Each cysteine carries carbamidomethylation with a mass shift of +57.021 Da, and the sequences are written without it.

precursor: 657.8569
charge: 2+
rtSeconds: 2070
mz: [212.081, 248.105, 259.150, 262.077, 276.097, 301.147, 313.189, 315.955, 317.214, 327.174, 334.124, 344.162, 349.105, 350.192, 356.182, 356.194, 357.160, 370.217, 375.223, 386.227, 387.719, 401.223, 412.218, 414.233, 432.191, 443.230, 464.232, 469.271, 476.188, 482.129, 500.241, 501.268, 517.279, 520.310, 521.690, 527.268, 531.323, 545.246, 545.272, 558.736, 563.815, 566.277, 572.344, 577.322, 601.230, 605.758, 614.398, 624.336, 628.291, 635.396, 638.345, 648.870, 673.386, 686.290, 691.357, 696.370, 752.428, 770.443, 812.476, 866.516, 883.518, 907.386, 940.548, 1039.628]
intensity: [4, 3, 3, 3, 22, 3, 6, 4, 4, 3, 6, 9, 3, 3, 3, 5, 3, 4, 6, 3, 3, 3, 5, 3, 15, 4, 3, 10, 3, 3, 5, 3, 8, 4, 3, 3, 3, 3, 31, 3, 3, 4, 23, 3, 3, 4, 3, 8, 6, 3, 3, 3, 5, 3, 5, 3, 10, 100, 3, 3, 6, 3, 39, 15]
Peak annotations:
317.214,y3 +AVK
572.344,y6 +PGT
673.386,y7 +T
770.443,y8 +P
883.518,y9 +L
940.548,y10 +G
1039.628,y11 +V
520.310,y11(2+)
276.097,b3 +SGM
432.191,b5 +VG
545.272,b6 +L
752.428,y8-18
577.322,y12-17(2+)
357.160,b4-18
527.268,b6-18
248.105,a3
517.279,a6
401.223,int. MVGL
Leading candidate: SGMVGLPTPGTAVK, 99%
Modifications: none; Chemical formula: C57H99N15O18S; Precursor mass error: -1.6 ppm; Share of listed intensity explained: 62%; Backbone bonds with an ion: 7 of 13; Observed mass: 1313.699 Da; Order taken from the database: S1-M3, P9-T11, A12-K14

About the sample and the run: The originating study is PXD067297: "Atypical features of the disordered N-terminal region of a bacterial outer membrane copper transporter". Sample: Caulobacter vibrioides NA1000. Experimental condition: strain: NA1000; medium: PYE. Protein digestion was performed with trypsin. The instrument used was timsTOF Pro.